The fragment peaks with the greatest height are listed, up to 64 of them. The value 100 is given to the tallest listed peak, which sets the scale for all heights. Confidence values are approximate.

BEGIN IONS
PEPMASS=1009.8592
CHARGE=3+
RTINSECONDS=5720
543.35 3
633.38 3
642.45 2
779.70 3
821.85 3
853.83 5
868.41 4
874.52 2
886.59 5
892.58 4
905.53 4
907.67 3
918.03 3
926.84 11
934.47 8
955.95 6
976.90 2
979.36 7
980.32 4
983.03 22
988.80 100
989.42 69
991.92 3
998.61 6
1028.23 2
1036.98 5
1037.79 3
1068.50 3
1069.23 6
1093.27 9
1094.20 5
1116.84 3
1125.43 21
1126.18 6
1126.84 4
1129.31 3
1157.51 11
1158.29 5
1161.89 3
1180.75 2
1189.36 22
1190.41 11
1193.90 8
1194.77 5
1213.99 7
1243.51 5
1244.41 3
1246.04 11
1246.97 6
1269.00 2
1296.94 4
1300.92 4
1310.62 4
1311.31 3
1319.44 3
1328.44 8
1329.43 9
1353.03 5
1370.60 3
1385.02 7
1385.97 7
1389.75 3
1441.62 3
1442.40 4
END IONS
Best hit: YSGTEIKLDGEEFLIM[Oxidation]REEEVLGILK (firm)
PTMs: oxidation on M16
Elemental formula: C135H219N31O45S
Error: +1.2 ppm
Matched intensity: 28%
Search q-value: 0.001
Protein match: Co-chaperonin GroES (groES, A0A7W8E5M4)
Residues: 73-98
Measured neutral mass: 3026.556 Da
Stretches of unproven order: Y1-S2, G3-E5, D9-E20, L22-K26
What each peak is: 543.35 -> y5, 642.45 -> y6, 892.58 -> b8, 926.84 -> y24+++, 989.42 -> b9-H2O, 1068.50 -> y18++, 1125.43 -> y19++, 1189.36 -> y20++, 1246.04 -> y21++

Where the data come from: This one is from Granulicella sp. Protein cleavage by trypsin. Data were collected with CID fragmentation on LTQ Orbitrap Velos. The fragment scans are low resolution (about ±0.5 m/z).